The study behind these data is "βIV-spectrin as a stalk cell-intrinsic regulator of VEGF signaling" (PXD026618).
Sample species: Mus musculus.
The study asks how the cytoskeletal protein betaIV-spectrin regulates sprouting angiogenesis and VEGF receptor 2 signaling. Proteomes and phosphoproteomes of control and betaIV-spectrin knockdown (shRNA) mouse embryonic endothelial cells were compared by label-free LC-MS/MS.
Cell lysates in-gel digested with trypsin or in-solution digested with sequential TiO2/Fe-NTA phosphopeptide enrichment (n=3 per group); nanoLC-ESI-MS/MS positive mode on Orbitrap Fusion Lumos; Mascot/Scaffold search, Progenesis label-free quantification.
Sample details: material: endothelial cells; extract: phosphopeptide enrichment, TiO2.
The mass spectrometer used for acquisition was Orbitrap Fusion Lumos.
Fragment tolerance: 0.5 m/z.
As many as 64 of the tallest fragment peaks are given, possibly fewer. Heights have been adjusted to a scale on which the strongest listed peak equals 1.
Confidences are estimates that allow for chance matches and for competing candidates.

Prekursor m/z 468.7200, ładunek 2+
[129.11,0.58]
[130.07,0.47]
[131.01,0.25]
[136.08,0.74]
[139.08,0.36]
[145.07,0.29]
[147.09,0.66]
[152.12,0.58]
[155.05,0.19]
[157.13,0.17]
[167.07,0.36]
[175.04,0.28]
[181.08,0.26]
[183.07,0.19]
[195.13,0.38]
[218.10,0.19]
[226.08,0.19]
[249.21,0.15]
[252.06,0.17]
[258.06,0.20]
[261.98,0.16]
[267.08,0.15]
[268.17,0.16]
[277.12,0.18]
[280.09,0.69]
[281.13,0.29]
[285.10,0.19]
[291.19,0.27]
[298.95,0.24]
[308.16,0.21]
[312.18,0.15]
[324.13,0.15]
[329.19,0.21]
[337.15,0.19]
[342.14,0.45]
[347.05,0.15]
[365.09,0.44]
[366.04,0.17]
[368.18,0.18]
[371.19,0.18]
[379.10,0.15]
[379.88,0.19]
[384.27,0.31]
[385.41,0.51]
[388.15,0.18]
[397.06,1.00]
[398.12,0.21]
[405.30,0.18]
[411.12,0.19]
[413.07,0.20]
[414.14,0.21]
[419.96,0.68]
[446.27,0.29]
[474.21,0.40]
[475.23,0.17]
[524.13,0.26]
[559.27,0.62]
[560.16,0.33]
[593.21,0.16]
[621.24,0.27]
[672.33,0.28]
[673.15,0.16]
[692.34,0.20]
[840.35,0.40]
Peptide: S[+79.9663]PLGHFAK, 99%
Mods: phosphorylation on S1 | Chemical formula: C40H62N11O13P | Mass error: -1.2 ppm | Cleavages seen: 6 of 7 | Organism: Mus musculus | Precursor neutral mass: 935.425 Da | Order not shown by the fragments: G4-H5
Annotated peaks: b3-H3PO4 or y5++ 280.09, parent-H3PO4++ 419.96, y1 147.09, y5 559.27, y1-H2O 129.11, y7++ 385.41, y3 365.09, b5-H3PO4 474.21, b2-H3PO4 167.07, y6 672.33, b6-H3PO4 621.24, b7-H3PO4 692.34, y2 218.10, b4-H3PO4 337.15, b5-H3PO4 isotope 475.23